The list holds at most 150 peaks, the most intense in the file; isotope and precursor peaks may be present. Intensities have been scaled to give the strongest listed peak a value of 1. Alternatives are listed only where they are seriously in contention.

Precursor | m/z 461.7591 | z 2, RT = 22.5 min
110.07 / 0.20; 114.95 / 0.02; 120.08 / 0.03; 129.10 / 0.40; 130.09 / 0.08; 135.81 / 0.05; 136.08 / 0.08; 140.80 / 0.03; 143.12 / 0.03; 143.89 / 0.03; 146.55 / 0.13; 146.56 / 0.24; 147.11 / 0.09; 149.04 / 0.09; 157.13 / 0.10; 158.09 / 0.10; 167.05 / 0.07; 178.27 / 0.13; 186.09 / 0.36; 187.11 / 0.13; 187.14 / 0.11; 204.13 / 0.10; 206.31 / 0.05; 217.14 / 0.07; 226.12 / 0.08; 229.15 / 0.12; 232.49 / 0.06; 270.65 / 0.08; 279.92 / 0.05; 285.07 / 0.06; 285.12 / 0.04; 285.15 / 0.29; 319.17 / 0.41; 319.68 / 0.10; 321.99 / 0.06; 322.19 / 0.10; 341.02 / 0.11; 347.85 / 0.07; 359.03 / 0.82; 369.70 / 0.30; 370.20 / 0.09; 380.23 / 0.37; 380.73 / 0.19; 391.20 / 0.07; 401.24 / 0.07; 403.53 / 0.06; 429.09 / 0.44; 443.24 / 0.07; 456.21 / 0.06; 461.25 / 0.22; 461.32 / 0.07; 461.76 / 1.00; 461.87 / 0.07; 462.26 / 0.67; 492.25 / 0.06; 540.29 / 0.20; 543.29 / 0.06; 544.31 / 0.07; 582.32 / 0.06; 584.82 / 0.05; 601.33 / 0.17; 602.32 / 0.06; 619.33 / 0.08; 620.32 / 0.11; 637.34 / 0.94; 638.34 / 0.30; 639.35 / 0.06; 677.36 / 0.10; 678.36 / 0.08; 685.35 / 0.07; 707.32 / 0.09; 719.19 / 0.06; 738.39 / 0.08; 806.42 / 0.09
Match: ALHGPSGVGK (high)
Mods: none; Elemental formula: C40H67N13O12; Error: +0.5 ppm; Neutral mass: 921.504 Da; Order not fixed by the main ion series: A1-L2, P5-G7
Ion assignments: immonium H = 110.07, y_1-18 = 129.10, y_1-17 = 130.09, y_1 = 147.11, a_2 = 157.13, y_2-17 = 187.11, y_2 = 204.13, b_3 = 322.19, y_8^2+ = 369.70, y_8^2+ M+1 = 370.20, precursor^2+ = 461.76, precursor^2+ M+1 = 462.26, y_6 = 544.31, y_7 = 601.33, b_7 = 620.32, y_8 = 738.39

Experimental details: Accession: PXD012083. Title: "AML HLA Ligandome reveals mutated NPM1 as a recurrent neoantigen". Sample: Homo sapiens. Conditions of this sample: clinical group: acute myeloid leukemia; extract: HLA-bound peptides (immunoprecipitation). The peptides went into the measurement without being digested by a protease. MS/MS fragmentation: HCD.